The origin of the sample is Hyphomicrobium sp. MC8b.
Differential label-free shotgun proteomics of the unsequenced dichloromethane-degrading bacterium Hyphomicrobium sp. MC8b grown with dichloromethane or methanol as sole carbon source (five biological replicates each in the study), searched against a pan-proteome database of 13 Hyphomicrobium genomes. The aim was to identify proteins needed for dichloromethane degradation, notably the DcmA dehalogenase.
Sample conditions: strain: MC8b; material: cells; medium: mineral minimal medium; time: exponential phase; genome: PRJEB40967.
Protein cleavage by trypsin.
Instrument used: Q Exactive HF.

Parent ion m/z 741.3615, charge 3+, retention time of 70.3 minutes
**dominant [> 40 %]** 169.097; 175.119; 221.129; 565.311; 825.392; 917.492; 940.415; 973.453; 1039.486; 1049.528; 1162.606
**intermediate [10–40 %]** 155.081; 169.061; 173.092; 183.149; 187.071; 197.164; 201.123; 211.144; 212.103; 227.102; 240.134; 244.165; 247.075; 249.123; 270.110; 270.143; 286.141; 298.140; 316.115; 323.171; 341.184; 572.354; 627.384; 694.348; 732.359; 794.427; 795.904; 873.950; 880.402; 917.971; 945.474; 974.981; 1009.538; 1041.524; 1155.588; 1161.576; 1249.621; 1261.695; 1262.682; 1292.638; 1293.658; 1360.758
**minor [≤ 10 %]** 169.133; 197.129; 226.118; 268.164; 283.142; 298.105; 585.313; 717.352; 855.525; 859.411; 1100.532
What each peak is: 175.119 = y1+ +R, 565.311 = y5+, 694.348 = y6+ +E, 825.392 = y7+ +M, 940.415 = y8+ +D, 1039.486 = y9+ +V, 1249.621 = y11+ +PI, 795.904 = y14++ +ARN, 873.950 = y16++ +GV, 974.981 = y18++ +DS, 859.411 = b9+, 973.453 = b10+ +N
Interpretation: AAMDSGVARNPIVDMEGYVAR 99%
Theoretical neutral mass: 2221.0620 Da | Mass error: +0.3 ppm | Share of listed intensity explained: 35% | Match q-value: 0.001